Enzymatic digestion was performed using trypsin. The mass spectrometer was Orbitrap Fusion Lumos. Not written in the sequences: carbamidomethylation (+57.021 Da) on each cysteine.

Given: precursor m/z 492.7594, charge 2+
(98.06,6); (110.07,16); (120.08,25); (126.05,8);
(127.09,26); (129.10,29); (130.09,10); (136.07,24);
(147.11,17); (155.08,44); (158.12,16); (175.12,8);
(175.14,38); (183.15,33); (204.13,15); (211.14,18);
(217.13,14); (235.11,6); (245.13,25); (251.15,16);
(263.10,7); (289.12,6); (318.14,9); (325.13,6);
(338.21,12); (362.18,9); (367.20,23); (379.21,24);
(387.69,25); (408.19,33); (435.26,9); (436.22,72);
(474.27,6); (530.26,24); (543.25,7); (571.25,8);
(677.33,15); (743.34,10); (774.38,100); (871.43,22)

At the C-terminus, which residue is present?
That is lysine (K).

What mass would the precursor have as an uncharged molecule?
983.504 Da, calculated as (m/z − 1.00728) × 2.

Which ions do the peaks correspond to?
y1 +K 147.11, y2 +G 204.13, y3 +Y 367.20, y4 +Y 530.26, y5 +F 677.33, y6 +P 774.38, y6^2 387.69, y7 +P 871.43, y7^2 436.22, b2 +IP 211.14, y1-18 129.10, y1-17 130.09, a2 183.15, int PF-28 217.13, int PF 245.13, int PFY 408.19, int PFYY 571.25, imm(F) 120.08, imm(Y) 136.07

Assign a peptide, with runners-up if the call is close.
{"IPPFYYGK": 0.99}